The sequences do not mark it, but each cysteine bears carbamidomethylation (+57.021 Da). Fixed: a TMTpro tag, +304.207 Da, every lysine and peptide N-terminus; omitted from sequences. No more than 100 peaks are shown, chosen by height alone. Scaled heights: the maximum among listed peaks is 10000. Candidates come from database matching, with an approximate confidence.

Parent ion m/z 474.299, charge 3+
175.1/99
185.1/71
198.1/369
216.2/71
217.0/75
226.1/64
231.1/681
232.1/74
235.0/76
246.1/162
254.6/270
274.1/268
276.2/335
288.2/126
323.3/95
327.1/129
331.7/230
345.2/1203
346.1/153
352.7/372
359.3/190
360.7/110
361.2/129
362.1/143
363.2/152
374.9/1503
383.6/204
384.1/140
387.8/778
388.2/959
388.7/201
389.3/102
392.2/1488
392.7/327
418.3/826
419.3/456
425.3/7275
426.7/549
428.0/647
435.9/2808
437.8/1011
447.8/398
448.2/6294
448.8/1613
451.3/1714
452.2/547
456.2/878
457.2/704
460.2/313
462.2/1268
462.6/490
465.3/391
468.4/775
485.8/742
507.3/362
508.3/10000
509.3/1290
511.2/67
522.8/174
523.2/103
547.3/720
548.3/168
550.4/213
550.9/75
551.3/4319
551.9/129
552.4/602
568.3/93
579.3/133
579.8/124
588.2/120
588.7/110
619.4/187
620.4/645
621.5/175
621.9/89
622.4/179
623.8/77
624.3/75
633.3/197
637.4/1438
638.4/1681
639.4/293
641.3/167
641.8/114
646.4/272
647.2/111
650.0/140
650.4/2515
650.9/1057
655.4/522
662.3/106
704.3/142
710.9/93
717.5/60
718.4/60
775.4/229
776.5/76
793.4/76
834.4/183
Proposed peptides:
1. AGNVAGPVK (0.90)
Mods: only the fixed ones
Elemental formula: C51[13C]14H111N13[15N]4O17
Share of listed intensity explained: 9%
Bonds covered: 6 of 8
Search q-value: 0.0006
Organism: Streptomyces formicae
Residues the ladder does not order: A1-N3
Peak labels:
451.3  y1
550.4  y2
352.7  y4 2+
775.4  y5
437.8  y6 2+
547.3  b3
646.4  b4
387.8  b6 2+
452.2  y1 isotope
548.3  b3 isotope
647.2  b4 isotope
776.5  y5 isotope

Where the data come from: Species: Streptomyces formicae. The study examines how the formicamycin biosynthetic gene cluster in Streptomyces formicae is regulated by its pathway-specific regulators, including the redox-sensitive MarR-family repressor ForJ. Whole-cell proteomics compared wild type with a forJ deletion mutant grown on solid medium, using TMT16plex multiplexing with high-pH reversed-phase fractionation. Experimental condition: material: whole-cell biomass; medium: SFM agar; time: 5 days growth. The peptides come from proteins digested with trypsin. Data were collected with CID fragmentation on Orbitrap Eclipse. Low-resolution MS/MS; allow 0.5 m/z on fragment masses.